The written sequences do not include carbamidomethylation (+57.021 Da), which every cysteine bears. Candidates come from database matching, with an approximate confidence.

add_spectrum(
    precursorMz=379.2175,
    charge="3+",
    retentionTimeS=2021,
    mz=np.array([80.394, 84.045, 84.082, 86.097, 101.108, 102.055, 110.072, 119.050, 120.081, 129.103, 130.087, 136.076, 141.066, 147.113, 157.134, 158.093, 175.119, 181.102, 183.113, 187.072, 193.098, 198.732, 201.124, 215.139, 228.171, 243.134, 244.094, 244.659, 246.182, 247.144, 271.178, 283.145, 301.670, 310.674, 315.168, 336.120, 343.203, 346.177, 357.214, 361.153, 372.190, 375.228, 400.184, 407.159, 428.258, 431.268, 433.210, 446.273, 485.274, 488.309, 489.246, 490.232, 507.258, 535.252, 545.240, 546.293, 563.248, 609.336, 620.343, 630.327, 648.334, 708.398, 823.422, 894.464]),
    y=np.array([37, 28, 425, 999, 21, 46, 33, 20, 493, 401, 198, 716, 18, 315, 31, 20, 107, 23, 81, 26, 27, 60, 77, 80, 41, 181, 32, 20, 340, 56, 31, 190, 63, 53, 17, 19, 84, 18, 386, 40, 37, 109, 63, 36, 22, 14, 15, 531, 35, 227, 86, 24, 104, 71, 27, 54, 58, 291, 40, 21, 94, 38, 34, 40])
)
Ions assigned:
147.113: y1
246.182: y2
375.228: y3
488.309: y4
244.659: y4 2+
708.398: y6
823.422: y7
894.464: y8
428.258: b4
485.274: b5
648.334: b6
129.103: y1-H2O
130.087: y1-NH3
228.171: y2-H2O
357.214: y3-H2O
630.327: b6-H2O
620.343: a6
187.072: internal-AD
215.139: internal-LE-CO
243.134: internal-LE
244.094: internal-ADG
315.168: internal-KAD
336.120: internal-DGY
372.190: internal-KADG
407.159: internal-ADGY
84.045: imm. E-H2O
84.082: imm. K-NH3
86.097: imm. L/I
101.108: imm. K
102.055: imm. E
136.076: imm. Y
What it could be:
1. IKADGYLEVK - 0.99
PTMs: none
Molecular formula: C52H86N12O16
Mass error: +1.9 ppm
Share of listed intensity explained: 63%
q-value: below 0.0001
From protein: Threonine--tRNA ligase (thrS, A0A0B7GZ01)
Measured neutral mass: 1134.631 Da
Order not shown by the fragments: I1-K2

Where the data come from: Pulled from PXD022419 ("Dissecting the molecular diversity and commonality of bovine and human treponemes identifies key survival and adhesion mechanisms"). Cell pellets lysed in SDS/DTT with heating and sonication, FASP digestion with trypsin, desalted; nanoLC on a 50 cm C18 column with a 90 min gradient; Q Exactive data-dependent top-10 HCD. The sample: organism: Treponema phagedenis; material: cell pellet. The proteins were cleaved with trypsin. The instrument used was Q Exactive.